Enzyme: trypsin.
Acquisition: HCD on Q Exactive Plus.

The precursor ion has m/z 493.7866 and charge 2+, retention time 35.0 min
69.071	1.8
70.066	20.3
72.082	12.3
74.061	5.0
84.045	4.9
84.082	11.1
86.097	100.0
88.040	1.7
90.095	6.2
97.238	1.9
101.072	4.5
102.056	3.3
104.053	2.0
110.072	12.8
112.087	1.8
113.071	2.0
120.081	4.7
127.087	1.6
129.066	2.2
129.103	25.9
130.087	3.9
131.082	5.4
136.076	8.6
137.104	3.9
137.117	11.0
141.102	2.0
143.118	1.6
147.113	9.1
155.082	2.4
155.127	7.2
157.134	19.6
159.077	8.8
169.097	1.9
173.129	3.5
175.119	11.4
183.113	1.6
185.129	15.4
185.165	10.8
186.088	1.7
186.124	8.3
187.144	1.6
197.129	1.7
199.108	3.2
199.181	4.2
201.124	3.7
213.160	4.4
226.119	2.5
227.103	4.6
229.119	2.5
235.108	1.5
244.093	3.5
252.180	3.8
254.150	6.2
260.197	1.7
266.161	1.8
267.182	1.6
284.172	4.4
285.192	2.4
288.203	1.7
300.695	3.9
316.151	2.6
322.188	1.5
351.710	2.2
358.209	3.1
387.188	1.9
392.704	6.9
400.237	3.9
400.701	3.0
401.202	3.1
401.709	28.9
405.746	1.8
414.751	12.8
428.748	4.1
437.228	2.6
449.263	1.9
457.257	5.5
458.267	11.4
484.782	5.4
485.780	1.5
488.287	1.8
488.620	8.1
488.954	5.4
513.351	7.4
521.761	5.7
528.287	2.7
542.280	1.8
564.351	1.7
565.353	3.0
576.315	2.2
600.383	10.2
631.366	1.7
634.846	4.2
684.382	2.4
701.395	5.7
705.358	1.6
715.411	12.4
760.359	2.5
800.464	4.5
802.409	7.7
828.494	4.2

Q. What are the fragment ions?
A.
immonium P 70.066
immonium K-NH3 84.082
immonium L/I 86.097
immonium D 88.040
immonium R-NH3 112.087
a2 131.082
b2 159.077
y1 175.119
b3-H2O 254.150
y5++ 300.695
internal SLD 316.151
y6++ 358.209
b4 387.188
y7-H2O++ 405.746
y7++ 414.751
y8-H2O++ 449.263
y8++ 458.267
parent-H2O++ 484.782
y4 513.351
y5 600.383
y6 715.411
y7 828.494

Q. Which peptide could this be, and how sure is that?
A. ASLDSPLKR
Assignment confidence: near certain, 99%

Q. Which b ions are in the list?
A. b2 and b4.

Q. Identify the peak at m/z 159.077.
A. The identity of the m/z 159.077 peak is b2: the first 2 residues (AS), charge 1+.